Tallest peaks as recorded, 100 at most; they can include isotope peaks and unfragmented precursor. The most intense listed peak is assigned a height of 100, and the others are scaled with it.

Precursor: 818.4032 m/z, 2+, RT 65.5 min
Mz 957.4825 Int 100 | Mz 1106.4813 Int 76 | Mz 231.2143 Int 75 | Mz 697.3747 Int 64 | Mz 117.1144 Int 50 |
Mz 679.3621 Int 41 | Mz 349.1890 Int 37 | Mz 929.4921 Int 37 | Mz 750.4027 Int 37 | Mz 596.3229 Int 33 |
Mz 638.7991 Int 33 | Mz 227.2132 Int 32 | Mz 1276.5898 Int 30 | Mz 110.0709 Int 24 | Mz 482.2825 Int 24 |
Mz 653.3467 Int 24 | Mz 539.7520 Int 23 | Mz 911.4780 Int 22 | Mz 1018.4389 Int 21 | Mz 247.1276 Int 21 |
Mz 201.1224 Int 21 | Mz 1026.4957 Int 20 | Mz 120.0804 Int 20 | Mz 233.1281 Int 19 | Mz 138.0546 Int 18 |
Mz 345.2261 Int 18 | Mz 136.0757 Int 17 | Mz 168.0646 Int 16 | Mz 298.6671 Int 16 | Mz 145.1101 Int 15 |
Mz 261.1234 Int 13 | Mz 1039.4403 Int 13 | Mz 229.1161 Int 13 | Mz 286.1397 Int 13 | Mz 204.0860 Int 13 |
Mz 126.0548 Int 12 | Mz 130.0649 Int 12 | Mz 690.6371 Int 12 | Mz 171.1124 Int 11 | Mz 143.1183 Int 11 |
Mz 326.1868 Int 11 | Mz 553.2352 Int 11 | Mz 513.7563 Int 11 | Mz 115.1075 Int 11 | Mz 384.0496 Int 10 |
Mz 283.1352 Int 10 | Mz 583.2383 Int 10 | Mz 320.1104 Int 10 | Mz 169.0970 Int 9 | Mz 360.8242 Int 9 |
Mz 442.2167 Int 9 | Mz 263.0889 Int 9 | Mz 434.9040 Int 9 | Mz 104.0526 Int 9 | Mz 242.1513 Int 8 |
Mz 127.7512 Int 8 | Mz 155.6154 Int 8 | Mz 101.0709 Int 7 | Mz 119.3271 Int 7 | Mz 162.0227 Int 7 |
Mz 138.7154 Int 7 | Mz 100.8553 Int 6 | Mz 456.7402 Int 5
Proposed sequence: [iTRAQ4plex]-TVHNTPYC[Methylthio]LGLDI - 0.99
Modified residues: an iTRAQ 4-plex tag on the N-terminus and methylthio (MMTS) blocking on C8
Molecular formula: C69[13C]3H114N17[15N]O21S2
Intensity explained: 48%
Bond coverage: 8 of 12
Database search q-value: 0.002
Specificity: one end was not made by the enzyme
Residues whose order the peaks leave open: T1-V2, P6-Y7, L9-G10, D12-I13
Ions assigned:
  110.07 Imm-H
  115.11 reporter
  117.11 reporter
  136.08 Imm-Y
  145.11 cleaved tag
  229.12 y2-H2O
  247.13 y2
  286.14 internal-GLD
  320.11 internal-C[Methylthio]LG
  345.23 b2
  482.28 b3
  596.32 b4
  638.80 b10²⁺
  679.36 b5-H2O
  697.37 b5
  929.49 a7
  957.48 b7
  1106.48 b8
  1276.59 b10

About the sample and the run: Species listed for the study: Triticum aestivum and Triticum turgidum subsp. durum. Conditions of this sample: material: wholemeal flour (grain); extract: total extractable protein (50% 1-propanol, Tris-HCl, DTT), tryptic peptides; itraq mix: control cultivar (114, 116) and ATI-silenced line (115, 117). Proteins were digested with trypsin. Spectra from Q Exactive HF.